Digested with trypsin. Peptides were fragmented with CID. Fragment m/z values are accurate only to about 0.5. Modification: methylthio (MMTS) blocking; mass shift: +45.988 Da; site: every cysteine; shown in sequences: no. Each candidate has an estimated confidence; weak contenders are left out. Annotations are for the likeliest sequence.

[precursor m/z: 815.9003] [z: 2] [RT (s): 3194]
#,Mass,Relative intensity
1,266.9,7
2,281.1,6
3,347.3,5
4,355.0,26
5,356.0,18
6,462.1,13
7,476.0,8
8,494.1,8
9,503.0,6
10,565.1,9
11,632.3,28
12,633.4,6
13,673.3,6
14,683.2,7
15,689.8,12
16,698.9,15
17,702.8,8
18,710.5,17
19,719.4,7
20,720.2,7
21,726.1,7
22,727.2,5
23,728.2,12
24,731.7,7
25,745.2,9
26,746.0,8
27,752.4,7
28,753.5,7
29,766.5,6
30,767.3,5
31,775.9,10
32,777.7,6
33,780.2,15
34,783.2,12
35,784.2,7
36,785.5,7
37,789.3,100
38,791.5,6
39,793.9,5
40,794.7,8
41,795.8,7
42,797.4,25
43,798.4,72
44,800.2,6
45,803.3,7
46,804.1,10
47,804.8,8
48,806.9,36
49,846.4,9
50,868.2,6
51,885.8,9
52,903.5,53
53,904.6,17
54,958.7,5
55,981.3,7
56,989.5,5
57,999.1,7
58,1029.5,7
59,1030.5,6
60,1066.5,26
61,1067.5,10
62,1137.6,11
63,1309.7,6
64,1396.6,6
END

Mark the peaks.
y3 347.3 | y4 462.1 | b5-18 476.0 | b5 494.1 | b6 565.1 | y6 632.3 | y6 M+1 633.4 | y14-18^2 689.8 | y14^2 698.9 | b7 728.2 | y7 745.2 | parent-18^2 806.9 | y8 846.4 | b9-18 868.2 | y9 903.5 | y9 M+1 904.6 | b10-18 981.3 | y10 1066.5 | y10 M+1 1067.5 | y11 1137.6 | y13 1309.7 | y14 1396.6

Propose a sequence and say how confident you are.
YASGDAYGTLGIDTVK
Probability correct: 0.99
Alternative assignments: none found

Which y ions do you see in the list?
y3, y4, y6, y7, y8, y9, y10, y11, y13 and y14.

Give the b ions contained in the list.
b5, b6 and b7.

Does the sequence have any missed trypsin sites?
There are none.